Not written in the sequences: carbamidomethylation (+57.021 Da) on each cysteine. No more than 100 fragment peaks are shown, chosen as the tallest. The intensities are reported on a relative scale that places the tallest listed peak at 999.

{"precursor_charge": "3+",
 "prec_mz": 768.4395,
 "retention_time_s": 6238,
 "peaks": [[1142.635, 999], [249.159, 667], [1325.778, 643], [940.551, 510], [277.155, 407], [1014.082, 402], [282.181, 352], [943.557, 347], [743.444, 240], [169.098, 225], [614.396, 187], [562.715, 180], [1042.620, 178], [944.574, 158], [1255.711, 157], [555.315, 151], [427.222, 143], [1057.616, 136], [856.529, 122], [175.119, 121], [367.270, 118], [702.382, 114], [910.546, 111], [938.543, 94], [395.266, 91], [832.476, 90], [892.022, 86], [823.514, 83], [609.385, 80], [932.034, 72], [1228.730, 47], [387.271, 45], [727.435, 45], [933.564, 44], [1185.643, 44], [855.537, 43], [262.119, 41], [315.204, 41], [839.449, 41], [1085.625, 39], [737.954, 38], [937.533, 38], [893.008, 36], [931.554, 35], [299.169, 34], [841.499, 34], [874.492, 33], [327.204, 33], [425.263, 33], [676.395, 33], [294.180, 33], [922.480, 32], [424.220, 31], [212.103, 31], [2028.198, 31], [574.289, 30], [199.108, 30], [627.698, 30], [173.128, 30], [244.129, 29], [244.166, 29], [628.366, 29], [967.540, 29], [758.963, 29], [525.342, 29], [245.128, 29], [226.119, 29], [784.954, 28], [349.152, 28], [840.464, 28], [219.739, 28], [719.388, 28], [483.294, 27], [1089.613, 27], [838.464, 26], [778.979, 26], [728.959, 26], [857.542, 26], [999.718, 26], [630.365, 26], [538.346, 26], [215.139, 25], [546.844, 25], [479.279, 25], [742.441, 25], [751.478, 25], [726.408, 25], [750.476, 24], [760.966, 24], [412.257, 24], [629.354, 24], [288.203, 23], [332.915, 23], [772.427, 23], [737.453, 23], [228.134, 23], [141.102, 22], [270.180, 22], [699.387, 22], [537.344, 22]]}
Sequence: YIFPTLDKPSVVSLQ[Deamidated]NLIVR (98%)
Formula: C108H175N25O30
Precursor mass error: +1.3 ppm
Intensity explained: 52%
Bonds covered: 15 of 19
Protein: Rho guanine nucleotide exchange factor 2 (ARHGEF2, Q92974)
Species: Homo sapiens
Annotation: 175.119 is y1; 387.271 is y3; 614.396 is y5; 743.444 is y6; 856.529 is y7; 943.557 is y8; 1042.620 is y9; 1228.730 is y11; 1325.778 is y12; 727.435 is y13^2+; 784.954 is y14^2+; 841.499 is y15^2+; 892.022 is y16^2+; 940.551 is y17^2+; 1014.082 is y18^2+; 277.155 is b2; 424.220 is b3; 726.408 is y6-17; 832.476 is y15-18^2+; 931.554 is y17-18^2+; 932.034 is y17-17^2+; 772.427 is b14-17^2+; 249.159 is a2; 199.108 is internal PT; 215.139 is internal TL; 228.134 is internal NL; 244.129 is internal DK; 245.128 is internal FP; 412.257 is internal KPSV; 427.222 is internal PTLD; 555.315 is internal PTLDK

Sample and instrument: The sample was obtained from Homo sapiens. Urea lysis, TCEP/iodoacetamide, Lys-C then trypsin digestion, C18 desalting, hSAX fractionation pooled into 4 fractions; nanoLC C18 50 cm, 220 min gradient, Q Exactive Top10 HCD, label-free quantification. Recorded for this sample: strain: NB4; material: cells; medium: RPMI-1640; method: label-free nanoLC-MS/MS, Q Exactive, Top10 HCD. The protease here was trypsin. Fragmentation was carried out by HCD.